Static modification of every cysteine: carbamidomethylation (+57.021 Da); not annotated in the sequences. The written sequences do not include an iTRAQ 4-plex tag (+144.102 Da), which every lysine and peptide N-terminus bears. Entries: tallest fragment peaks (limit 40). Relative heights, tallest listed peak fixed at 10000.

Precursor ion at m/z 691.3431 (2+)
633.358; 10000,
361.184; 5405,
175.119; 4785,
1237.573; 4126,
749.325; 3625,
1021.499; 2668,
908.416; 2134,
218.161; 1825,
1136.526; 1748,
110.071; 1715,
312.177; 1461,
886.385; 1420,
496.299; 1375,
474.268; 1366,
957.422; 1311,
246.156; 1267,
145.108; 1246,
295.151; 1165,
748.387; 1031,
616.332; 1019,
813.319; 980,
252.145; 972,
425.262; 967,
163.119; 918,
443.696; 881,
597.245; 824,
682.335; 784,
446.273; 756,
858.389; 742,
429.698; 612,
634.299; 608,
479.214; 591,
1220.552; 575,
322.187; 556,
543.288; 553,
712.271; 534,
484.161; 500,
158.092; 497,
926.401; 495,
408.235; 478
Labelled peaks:
y1 +R 175.119
y2 +H 312.177
y3 +L 425.262
y4 +A 496.299
y5 +H 633.358
y6 +D 748.387
y7 +C 908.416
y8 +L 1021.499
y9 +D 1136.526
b1 +T 246.156
b2 +D 361.184
b3 +L 474.268
b4 +C 634.299
b5 +D 749.325
b6 +H 886.385
b6^2 443.696
b7 +A 957.422
b7^2 479.214
y1-17 158.092
y2-17 295.151
y3-17 408.235
y5-17 616.332
a1 218.161
a3 446.273
a6 858.389
parent-18^2 682.335
int. HAL 322.187
int. CDHA 484.161
Imm-H 110.071
cleaved tag 145.108
Call: TDLCDHALHR, 0.99
Formula: C54[13C]3H92N19[15N]O18S | Monoisotopic mass: 1380.6690 Da | Intensity explained: 84% | Bonds covered: 9 of 9 | Source protein: Protein canopy homolog 2 (Cnpy2, Q9QXT0)

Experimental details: Sample: Mus musculus. Experimental condition: material: sperm; itraq mix: Cmtm4 knockout and wild type. Cleavage enzyme: trypsin. Instrument = Q Exactive.